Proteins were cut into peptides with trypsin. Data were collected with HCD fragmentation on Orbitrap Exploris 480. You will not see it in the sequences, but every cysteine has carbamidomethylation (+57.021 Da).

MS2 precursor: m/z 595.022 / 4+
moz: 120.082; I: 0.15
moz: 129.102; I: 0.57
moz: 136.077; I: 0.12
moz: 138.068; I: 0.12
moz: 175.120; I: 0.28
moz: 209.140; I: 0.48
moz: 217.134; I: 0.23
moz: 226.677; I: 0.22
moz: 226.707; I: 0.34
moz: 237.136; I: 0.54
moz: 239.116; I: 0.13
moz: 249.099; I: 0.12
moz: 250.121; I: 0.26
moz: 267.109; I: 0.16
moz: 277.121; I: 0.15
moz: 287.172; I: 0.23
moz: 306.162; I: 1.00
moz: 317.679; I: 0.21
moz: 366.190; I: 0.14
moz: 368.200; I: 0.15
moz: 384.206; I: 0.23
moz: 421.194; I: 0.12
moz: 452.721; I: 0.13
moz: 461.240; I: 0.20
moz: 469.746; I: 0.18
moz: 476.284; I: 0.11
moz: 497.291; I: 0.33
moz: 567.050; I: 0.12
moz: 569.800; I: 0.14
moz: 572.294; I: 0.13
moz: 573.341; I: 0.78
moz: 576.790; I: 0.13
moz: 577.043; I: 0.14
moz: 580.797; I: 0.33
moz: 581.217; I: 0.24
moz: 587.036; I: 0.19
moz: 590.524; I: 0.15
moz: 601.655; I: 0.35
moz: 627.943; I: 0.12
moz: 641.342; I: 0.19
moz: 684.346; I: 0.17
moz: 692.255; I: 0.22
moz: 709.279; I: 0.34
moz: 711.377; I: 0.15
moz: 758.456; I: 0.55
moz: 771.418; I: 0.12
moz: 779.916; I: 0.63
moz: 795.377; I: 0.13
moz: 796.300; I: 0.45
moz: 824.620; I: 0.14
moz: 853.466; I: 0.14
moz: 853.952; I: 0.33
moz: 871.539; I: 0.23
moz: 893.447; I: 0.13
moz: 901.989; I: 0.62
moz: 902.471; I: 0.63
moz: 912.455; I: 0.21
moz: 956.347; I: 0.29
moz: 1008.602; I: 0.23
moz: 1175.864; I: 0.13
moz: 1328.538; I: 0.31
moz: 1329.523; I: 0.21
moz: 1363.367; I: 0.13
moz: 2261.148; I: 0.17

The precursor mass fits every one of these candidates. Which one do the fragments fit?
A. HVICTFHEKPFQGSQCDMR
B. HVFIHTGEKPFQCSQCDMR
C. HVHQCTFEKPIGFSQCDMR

Candidate B. The b and y ion matches total 8 for A, 15 for B and 7 for C.

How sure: confident
Explained peaks: 120.082 is imm. F | 175.120 is y1+ | 209.140 is a2+ | 237.136 is b2+ | 306.162 is y2+ | 317.679 is b5++ | 366.190 is b3-H2O+ | 368.200 is b6++ | 384.206 is b3+ | 421.194 is y3+ | 461.240 is b8++ | 497.291 is b4+ | 581.217 is y4+ | 590.524 is precursor-H2O++++ | 692.255 is y5-NH3+ | 709.279 is y5+ | 711.377 is b12++ | 796.300 is y6+ | 956.347 is y7+ | 1328.538 is y10+